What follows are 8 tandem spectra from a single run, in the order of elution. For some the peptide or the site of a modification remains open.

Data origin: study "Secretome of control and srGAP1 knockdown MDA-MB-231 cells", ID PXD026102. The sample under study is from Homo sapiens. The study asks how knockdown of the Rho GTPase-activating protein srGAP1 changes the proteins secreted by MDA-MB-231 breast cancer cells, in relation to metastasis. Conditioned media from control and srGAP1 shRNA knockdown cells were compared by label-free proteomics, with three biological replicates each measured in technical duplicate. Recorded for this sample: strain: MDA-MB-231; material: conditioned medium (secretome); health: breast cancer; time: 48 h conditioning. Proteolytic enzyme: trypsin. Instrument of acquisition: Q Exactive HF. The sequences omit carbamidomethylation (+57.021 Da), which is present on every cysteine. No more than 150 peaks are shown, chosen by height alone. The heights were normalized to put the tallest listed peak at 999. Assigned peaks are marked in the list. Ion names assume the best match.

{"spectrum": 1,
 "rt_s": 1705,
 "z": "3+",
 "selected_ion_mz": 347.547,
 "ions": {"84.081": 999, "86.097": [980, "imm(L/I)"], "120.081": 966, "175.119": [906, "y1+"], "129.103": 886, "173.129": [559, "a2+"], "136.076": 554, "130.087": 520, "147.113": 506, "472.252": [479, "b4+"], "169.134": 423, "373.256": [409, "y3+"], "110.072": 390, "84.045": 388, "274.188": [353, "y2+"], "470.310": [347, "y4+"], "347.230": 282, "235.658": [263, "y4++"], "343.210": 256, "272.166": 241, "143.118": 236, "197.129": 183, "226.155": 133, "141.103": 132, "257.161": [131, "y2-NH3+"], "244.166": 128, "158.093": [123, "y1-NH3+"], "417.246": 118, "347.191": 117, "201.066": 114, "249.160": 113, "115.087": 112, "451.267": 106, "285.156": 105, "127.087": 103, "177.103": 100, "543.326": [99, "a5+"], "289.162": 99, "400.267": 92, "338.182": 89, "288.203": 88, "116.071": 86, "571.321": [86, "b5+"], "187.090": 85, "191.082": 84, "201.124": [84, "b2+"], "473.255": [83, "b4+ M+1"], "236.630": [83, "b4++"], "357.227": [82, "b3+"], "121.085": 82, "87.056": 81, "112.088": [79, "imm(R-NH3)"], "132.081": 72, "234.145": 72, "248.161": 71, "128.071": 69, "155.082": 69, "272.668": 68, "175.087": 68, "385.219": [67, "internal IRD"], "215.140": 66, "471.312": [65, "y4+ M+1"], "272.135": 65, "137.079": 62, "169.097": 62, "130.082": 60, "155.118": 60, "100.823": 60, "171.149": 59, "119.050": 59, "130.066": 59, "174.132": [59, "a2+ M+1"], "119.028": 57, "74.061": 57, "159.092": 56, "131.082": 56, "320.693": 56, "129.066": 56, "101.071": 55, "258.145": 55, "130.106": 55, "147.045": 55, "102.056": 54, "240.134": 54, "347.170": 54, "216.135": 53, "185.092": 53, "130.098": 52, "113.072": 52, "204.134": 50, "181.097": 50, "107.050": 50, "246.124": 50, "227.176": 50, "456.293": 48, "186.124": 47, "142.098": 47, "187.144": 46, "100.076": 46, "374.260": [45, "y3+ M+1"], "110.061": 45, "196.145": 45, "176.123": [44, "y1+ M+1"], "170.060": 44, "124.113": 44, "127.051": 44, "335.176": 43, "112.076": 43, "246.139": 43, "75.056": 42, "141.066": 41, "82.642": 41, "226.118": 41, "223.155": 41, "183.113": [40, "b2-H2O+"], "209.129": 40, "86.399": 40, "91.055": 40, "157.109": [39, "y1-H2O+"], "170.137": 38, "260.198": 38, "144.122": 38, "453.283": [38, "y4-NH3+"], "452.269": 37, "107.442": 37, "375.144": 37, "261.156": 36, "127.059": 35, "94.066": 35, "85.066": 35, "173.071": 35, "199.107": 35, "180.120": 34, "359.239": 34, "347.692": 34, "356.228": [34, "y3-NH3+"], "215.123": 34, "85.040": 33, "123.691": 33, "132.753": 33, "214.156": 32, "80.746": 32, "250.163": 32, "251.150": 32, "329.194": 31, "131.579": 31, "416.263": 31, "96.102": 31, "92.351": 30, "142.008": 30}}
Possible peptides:
1. SIRDVPVVR - 0.99
Modifications: none
Calculated mass: 1039.6138 Da
Backbone bonds with an ion: 7 of 8
Source protein: Exostosin-2 (EXT2, Q93063)
Precursor neutral mass: 1039.619 Da

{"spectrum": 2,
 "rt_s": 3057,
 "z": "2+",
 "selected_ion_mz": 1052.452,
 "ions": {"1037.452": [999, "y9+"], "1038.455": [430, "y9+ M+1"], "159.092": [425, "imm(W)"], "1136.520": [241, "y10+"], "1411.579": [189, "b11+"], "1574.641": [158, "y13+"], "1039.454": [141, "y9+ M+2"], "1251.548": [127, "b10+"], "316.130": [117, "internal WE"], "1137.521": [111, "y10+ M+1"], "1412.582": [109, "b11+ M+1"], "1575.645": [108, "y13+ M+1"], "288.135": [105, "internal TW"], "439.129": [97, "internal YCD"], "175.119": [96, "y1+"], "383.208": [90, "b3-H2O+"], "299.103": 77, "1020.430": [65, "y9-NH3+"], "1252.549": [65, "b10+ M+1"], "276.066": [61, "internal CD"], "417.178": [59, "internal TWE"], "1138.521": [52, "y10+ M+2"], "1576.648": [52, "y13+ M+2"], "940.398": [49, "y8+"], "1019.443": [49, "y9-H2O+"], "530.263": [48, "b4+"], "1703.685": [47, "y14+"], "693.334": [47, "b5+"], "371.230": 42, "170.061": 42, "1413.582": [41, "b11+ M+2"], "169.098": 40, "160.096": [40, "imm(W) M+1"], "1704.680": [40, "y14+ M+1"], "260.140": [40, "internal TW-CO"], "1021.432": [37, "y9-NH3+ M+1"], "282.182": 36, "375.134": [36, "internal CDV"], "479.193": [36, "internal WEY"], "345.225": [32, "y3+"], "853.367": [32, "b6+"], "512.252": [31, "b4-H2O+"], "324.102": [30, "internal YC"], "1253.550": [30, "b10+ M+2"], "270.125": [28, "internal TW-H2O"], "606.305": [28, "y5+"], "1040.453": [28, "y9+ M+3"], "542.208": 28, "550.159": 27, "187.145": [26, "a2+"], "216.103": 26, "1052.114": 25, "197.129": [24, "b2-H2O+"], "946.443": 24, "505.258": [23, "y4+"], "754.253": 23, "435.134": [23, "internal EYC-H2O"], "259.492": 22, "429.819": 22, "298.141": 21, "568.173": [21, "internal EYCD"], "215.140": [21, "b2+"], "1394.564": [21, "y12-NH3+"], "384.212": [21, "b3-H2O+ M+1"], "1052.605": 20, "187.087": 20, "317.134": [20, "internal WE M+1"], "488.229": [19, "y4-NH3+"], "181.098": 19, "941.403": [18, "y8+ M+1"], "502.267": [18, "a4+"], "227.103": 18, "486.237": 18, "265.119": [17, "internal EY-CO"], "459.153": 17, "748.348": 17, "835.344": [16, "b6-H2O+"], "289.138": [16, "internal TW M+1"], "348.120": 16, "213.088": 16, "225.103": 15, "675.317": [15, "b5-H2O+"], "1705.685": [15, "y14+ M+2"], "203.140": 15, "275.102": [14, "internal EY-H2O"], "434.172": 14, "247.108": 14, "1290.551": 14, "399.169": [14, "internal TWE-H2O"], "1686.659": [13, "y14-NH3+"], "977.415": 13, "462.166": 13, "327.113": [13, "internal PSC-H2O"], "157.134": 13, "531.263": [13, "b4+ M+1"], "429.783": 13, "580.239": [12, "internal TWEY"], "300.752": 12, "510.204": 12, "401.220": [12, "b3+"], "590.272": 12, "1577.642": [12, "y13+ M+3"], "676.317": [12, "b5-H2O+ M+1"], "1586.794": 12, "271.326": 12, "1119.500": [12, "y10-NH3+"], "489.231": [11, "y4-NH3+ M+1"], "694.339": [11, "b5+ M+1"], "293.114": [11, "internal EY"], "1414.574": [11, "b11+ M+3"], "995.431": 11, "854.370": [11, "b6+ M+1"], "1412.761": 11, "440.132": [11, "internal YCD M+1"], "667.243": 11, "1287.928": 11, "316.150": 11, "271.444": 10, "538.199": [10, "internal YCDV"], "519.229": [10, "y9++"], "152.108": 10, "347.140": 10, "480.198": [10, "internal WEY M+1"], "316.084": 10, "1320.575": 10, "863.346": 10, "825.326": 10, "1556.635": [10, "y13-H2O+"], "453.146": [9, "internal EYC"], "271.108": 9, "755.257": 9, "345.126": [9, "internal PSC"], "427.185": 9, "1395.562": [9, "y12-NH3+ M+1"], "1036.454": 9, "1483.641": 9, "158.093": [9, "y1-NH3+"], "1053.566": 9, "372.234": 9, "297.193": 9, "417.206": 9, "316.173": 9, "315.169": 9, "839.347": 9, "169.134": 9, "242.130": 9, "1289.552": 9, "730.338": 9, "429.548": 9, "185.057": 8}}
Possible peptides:
1. LTWEYCDVPSCSTCGLR - 0.99
Modifications: only the fixed ones
Calculated mass: 2102.8860 Da
Backbone bonds with an ion: 14 of 16
Source protein: Tissue-type plasminogen activator (PLAT, P00750)
Precursor neutral mass: 2102.889 Da

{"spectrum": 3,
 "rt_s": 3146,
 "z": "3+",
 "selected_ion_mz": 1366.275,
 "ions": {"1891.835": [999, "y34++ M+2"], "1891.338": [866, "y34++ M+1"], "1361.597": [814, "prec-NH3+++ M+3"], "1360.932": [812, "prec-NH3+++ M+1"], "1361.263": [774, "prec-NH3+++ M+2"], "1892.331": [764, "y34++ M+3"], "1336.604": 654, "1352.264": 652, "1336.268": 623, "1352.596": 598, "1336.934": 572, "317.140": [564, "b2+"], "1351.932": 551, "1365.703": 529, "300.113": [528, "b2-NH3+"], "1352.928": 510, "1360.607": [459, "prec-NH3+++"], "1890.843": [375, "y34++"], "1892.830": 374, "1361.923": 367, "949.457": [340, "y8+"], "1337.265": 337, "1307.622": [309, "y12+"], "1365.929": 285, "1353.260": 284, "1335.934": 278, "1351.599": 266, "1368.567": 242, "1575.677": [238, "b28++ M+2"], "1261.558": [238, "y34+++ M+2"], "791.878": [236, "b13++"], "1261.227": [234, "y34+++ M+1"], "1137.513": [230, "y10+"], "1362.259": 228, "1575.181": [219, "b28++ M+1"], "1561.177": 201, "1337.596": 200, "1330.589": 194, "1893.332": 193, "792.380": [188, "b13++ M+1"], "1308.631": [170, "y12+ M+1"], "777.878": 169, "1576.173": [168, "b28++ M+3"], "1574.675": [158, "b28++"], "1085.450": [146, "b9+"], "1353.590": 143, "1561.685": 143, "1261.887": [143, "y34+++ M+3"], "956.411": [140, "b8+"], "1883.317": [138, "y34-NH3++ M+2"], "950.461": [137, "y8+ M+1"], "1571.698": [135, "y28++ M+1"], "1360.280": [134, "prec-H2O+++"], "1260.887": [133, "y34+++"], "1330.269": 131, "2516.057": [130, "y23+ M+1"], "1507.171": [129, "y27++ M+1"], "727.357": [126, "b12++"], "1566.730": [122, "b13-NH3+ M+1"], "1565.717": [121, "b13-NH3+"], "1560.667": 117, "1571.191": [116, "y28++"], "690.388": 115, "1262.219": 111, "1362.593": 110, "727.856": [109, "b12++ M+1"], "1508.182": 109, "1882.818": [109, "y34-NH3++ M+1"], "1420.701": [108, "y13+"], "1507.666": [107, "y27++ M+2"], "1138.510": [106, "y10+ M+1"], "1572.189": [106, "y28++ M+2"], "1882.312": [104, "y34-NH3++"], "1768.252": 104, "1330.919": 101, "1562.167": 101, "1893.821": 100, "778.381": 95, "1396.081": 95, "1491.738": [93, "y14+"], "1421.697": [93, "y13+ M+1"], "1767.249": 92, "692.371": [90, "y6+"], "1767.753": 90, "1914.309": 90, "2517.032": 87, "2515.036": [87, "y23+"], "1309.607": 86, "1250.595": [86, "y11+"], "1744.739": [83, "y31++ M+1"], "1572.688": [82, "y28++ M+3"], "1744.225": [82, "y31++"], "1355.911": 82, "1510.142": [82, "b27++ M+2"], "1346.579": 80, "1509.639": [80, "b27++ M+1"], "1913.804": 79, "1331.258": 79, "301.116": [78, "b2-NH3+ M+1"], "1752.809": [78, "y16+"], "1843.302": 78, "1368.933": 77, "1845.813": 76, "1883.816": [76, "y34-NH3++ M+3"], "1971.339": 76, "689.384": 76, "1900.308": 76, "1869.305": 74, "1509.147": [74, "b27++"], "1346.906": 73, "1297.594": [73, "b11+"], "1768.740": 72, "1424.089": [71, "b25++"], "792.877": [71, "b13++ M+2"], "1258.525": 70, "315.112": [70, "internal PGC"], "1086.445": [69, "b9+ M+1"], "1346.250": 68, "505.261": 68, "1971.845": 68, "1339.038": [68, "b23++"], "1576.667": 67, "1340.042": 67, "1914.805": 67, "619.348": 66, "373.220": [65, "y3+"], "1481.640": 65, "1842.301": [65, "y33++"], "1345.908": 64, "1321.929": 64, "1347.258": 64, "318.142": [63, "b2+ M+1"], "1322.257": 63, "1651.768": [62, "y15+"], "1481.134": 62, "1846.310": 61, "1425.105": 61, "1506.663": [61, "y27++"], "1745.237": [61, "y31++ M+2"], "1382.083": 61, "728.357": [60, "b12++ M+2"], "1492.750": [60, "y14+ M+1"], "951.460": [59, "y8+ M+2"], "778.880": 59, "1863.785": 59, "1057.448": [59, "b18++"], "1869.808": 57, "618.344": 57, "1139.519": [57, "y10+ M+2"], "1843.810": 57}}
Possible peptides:
1. CRPPVGCEELVREPGCGCCATCALGLGMPCGVYTPR - 0.99
Modifications: only the fixed ones
Calculated mass: 4095.7797 Da
Backbone bonds with an ion: 20 of 35
Source protein: Insulin-like growth factor-binding protein 4 (IGFBP4, P22692)
Precursor neutral mass: 4095.803 Da

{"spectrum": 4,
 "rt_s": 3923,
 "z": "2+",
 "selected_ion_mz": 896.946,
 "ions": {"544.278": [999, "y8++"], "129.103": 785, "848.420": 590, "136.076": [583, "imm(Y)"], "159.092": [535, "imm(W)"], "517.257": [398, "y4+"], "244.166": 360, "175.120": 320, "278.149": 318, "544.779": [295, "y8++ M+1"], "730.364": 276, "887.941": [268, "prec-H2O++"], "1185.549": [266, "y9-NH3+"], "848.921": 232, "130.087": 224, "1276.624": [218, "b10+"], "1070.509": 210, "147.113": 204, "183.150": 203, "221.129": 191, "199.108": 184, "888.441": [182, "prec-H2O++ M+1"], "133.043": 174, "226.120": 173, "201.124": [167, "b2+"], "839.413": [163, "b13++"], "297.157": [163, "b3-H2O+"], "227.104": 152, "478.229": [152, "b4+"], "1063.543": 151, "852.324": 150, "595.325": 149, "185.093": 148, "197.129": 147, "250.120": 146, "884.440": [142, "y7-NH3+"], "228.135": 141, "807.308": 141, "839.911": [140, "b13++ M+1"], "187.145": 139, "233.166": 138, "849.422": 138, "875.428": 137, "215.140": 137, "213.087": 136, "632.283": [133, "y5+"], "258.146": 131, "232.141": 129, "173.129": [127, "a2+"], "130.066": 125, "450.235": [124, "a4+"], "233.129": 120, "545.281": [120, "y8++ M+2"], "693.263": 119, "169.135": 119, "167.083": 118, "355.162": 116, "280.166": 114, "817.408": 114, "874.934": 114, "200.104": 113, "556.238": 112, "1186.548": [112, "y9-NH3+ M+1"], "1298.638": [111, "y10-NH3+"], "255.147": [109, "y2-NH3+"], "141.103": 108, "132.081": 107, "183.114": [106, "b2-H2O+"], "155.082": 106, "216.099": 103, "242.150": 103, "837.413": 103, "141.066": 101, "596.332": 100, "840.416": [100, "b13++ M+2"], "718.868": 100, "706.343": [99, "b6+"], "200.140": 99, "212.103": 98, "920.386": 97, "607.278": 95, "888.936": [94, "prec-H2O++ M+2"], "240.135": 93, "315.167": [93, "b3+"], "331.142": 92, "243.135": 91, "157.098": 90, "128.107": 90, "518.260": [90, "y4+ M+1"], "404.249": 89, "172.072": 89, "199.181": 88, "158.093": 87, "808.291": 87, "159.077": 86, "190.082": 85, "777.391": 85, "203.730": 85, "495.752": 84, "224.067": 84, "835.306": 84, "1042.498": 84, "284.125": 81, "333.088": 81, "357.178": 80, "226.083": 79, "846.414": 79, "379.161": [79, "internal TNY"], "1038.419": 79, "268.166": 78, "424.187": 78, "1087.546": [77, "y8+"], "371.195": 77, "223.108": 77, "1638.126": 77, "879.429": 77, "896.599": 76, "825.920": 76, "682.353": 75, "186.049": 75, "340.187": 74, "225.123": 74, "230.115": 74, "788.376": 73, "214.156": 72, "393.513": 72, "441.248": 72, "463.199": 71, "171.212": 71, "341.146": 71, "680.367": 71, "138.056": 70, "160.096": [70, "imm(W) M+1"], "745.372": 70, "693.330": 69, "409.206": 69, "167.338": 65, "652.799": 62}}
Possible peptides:
1. VTNYLDWIRDNMRP - 0.99
Modifications: none
Calculated mass: 1791.8726 Da
Backbone bonds with an ion: 7 of 13
Source protein: Tissue-type plasminogen activator (PLAT, P00750)
Precursor neutral mass: 1791.877 Da

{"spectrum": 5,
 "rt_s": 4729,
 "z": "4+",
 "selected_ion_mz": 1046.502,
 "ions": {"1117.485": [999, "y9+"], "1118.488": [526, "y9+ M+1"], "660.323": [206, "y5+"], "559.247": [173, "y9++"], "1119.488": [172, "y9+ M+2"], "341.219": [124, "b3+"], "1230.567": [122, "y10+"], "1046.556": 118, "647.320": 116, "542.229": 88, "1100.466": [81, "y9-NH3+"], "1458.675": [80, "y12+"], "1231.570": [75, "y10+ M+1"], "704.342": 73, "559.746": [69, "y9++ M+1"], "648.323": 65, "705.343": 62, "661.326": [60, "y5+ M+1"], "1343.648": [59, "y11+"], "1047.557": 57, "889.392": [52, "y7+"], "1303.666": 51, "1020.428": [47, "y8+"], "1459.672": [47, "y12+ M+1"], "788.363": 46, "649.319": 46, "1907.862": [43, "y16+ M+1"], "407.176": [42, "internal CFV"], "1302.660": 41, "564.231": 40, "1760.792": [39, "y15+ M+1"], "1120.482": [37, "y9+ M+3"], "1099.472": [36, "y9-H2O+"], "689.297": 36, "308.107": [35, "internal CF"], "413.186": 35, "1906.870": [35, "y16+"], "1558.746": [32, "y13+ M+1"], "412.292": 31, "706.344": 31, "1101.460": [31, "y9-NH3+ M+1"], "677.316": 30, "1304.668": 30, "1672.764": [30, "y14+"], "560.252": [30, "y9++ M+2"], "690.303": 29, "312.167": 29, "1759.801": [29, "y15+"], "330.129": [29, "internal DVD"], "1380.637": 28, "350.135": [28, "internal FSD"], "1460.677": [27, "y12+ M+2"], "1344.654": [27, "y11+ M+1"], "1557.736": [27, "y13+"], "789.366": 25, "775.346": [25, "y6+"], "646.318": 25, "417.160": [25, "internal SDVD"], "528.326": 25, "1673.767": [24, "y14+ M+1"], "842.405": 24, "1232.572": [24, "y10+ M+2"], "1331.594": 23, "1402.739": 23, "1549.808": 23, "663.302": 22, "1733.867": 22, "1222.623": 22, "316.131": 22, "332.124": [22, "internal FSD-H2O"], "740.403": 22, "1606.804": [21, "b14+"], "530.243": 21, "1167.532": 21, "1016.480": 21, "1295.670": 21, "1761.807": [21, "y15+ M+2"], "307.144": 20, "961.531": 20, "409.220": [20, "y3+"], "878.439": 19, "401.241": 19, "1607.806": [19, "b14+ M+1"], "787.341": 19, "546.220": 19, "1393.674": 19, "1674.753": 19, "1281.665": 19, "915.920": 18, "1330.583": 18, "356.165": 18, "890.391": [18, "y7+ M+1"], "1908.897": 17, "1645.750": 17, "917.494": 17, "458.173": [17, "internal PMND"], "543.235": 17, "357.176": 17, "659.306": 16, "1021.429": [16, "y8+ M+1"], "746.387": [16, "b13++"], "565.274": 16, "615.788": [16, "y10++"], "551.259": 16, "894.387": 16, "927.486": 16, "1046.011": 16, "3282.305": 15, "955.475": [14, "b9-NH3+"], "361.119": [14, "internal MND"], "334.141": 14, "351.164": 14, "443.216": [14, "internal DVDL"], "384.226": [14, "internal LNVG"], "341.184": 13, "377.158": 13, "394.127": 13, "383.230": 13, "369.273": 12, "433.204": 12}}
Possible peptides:
1. LLNVGFQEALKDYDYTCFVFSDVDLIPMNDHNAYR - 0.90
Modifications: only the fixed ones
Calculated mass: 4181.9503 Da
Backbone bonds with an ion: 16 of 34
Source protein: Beta-1,4-galactosyltransferase 1 (B4GALT1, P15291)
Precursor neutral mass: 4181.979 Da

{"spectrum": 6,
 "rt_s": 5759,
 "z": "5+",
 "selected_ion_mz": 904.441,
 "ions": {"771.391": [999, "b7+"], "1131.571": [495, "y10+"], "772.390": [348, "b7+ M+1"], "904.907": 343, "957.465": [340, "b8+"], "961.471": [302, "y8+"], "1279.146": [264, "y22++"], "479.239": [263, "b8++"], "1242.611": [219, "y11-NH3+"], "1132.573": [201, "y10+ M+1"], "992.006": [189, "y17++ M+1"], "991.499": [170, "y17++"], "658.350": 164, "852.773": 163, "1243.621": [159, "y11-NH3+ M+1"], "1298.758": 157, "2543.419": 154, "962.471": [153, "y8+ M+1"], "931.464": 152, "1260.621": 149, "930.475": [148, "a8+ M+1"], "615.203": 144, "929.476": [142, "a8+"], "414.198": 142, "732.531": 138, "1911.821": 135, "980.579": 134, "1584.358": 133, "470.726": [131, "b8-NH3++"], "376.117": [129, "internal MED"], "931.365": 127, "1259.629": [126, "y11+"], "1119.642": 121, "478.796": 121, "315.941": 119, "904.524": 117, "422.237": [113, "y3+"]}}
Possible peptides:
1. RAAPFNNWMEGAMEDLQDTFIVHTIEEIQGLTTAHEQFK - 0.60
Precursor neutral mass: 4517.169 Da

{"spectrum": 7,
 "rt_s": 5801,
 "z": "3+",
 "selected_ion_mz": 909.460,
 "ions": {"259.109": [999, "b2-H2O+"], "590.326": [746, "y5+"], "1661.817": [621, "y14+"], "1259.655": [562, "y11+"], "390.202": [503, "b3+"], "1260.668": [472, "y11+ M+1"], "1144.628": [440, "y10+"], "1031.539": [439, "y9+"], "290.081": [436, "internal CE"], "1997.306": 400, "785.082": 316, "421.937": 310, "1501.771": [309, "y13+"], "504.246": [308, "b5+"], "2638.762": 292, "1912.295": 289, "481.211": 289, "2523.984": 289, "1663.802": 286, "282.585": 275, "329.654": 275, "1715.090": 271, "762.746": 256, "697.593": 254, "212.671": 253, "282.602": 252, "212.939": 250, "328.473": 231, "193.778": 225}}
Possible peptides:
1. [+42.0106]-SFLGGFFGPICEIDIVLNDGETRK - 0.90
Modifications: acetylation on the N-terminus
Calculated mass: 2725.3422 Da
Backbone bonds with an ion: 8 of 23
Source protein: Vacuolar protein sorting-associated protein 26A (VPS26A, O75436)
Precursor neutral mass: 2725.358 Da

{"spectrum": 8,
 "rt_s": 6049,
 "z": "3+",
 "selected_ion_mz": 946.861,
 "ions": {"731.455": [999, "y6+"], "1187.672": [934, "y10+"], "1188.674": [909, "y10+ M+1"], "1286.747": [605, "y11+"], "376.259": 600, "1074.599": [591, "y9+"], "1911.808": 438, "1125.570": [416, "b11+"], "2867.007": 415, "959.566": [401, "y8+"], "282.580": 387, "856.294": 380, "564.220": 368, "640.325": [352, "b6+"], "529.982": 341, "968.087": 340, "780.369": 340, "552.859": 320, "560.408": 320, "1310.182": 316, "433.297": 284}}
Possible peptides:
1. SPINVESLLDGLNSLVLDLDFPALRK - 0.90
Modifications: none
Calculated mass: 2837.5539 Da
Backbone bonds with an ion: 7 of 25
Source protein: Rho-associated protein kinase 2 (ROCK2, O75116)
Precursor neutral mass: 2837.561 Da